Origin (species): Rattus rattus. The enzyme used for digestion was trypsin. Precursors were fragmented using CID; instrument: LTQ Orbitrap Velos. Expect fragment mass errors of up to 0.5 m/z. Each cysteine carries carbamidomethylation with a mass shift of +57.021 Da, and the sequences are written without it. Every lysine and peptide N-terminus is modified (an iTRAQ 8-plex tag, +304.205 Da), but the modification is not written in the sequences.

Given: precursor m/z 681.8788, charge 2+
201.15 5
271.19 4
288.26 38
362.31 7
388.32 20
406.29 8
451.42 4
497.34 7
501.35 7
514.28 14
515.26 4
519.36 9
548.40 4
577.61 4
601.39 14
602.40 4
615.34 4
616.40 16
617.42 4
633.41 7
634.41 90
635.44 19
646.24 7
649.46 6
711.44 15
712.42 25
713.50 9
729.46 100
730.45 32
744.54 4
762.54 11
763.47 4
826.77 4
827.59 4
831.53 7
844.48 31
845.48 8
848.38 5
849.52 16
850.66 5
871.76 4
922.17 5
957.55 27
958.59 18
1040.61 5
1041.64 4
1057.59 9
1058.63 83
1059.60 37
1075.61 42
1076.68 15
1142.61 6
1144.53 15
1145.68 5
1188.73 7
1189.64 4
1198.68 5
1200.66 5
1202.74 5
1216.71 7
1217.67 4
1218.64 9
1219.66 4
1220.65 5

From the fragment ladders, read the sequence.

With m/z 681.8788 and charge 2+, the precursor has a neutral mass of 1361.743 Da.

y ladder, starting at 19.018 for water plus a proton, read from the C-terminus:
y2 288.26: +269.24 = possibly L/I + R (order not shown)
y4 514.28: +226.02 = possibly E + P, or L/I + L/I (order not shown)
y5 601.39: +87.11 = S
y6 729.46: +128.07 = Q
y7 844.48: +115.02 = D
y8 957.55: +113.07 = L/I
Subtracting the last y ion from MH+: 405.20 = T with the terminal +304.21

Starting from a proton (1.007), the b series reads from the N-terminus:
b1 406.29: +405.28 = T with the terminal +304.21
b2 519.36: +113.07 = L/I
b3 634.41: +115.05 = D
b4 762.54: +128.13 = Q
b5 849.52: +86.98 = S
b7 1075.61: +226.09 = possibly E + P, or L/I + L/I (order not shown)
b8 1188.73: +113.12 = L/I
From the final b ion to the whole peptide (MH+ minus water): 156.01 = R

Partial sequence: TLDQS[226.09 Da]LR. Each L may be isoleucine.

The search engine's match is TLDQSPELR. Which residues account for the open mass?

PE accounts for the 226.09 gap (calc. 226.095).
Its calculated mass is 1361.746 Da, and the precursor gives 1361.743.

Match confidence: very strong
Ion assignments: y6 729.46, b3 634.41, b7-NH3 1058.63, b7 1075.61, y2 288.26, b7-NH3 M+1 1059.60, y6 M+1 730.45, y7 844.48, y8 957.55, y6-NH3 712.42, b3 M+1 635.44, y8 M+1 958.59, b5 849.52, b3-H2O 616.40, y6-H2O 711.44, b7 M+1 1076.68, y5 601.39, y4 514.28, b4 762.54, b2 519.36, y6-NH3 M+1 713.50, b7-H2O 1057.59, b1 406.29, y7 M+1 845.48, b2-H2O 501.35, y4-NH3 497.34, b5-H2O 831.53, b8 1188.73, b5 M+1 850.66, b4 M+1 763.47, y2-NH3 271.19, y4 M+1 515.26, b8 M+1 1189.64, y5 M+1 602.40, b4-H2O 744.54